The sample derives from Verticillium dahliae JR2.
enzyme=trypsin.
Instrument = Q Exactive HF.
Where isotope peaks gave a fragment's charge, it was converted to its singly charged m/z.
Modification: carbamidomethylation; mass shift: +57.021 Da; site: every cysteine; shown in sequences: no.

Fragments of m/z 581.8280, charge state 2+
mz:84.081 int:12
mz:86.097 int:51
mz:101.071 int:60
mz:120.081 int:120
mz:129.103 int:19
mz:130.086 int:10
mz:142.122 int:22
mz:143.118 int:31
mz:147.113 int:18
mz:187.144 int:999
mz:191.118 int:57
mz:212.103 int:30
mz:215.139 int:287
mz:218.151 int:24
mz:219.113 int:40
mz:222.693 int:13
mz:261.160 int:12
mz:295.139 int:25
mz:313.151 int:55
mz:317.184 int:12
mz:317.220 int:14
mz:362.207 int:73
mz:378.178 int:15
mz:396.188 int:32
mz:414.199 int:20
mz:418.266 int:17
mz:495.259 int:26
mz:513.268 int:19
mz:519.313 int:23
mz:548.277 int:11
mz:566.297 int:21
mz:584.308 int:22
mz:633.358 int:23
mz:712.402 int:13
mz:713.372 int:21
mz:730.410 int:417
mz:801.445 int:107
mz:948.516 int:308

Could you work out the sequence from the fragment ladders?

For the precursor at m/z 581.8280 in charge state 2+, the neutral mass is 1161.641 Da.

With water plus a proton (19.018) as the starting point, the y ladder from the C-terminus reads:
y1 147.113: +128.095 = K
y2 218.151: +71.038 = A
y3 317.220: +99.069 = V
y4 418.266: +101.046 = T
y5 519.313: +101.047 = T
y6 633.358: +114.045 = N
y7 730.410: +97.052 = P
y8 801.445: +71.035 = A
y9 948.516: +147.071 = F
Last y ion to MH+: 214.13 = a gap, perhaps L/I + T

From the N-terminus, the b series, with one proton (1.007) as its origin:
b2 215.139: +214.132 = a gap, perhaps L/I + T
b3 362.207: +147.068 = F

Partial sequence: (214.132 Da)FAPNTTVAK.

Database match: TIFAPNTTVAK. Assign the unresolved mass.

Gap 214.132 -> TI (214.132)
Whole peptide: calculated 1161.639 Da, measured 1161.641.

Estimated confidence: 99%
Interpreted peaks: 84.081: K-NH3 immonium, 86.097: L/I immonium, 120.081: F immonium, 129.103: y1-H2O, 130.086: y1-NH3, 147.113: y1, 187.144: a2, 191.118: internal-FA-CO, 212.103: internal-PN, 215.139: b2, 218.151: y2, 219.113: internal-FA, 261.160: internal-IF, 295.139: internal-PNT-H2O, 313.151: internal-PNT, 317.184: y6++, 317.220: y3, 362.207: b3, 414.199: internal-PNTT, 418.266: y4, 513.268: internal-PNTTV, 519.313: y5, 584.308: internal-PNTTVA, 633.358: y6, 712.402: y7-H2O, 730.410: y7, 801.445: y8, 948.516: y9